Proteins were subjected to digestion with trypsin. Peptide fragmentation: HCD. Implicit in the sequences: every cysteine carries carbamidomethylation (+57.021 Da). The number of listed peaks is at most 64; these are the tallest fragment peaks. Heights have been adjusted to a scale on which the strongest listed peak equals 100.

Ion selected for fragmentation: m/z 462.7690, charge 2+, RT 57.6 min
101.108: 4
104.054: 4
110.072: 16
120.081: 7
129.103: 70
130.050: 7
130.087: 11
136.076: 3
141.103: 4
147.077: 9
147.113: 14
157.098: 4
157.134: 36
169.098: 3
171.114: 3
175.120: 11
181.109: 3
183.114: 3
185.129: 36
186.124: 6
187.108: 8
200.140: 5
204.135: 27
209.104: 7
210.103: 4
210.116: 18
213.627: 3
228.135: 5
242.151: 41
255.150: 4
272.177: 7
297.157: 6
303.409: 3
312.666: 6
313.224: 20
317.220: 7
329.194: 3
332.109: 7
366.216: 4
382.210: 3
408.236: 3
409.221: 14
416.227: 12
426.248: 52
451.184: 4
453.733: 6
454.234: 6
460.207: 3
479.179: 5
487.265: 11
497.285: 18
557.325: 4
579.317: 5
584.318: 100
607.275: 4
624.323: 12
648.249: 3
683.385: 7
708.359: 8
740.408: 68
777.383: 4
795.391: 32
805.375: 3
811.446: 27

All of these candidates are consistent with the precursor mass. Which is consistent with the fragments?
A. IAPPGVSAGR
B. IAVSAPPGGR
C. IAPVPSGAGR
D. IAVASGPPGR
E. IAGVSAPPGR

E - IAGVSAPPGR.

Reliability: very high
Fragment assignments: 129.10 int(GV-CO); 141.10 int(AP-CO); 157.10 int(GV); 157.13 a2; 169.10 int(AP); 175.12 y1; 185.13 b2; 187.11 int(VS); 228.14 int(AGV); 242.15 b3; 329.19 y3; 408.24 y4-H2O; 409.22 y4-NH3; 426.25 y4; 497.29 y5; 584.32 y6; 683.39 y7; 740.41 y8; 811.45 y9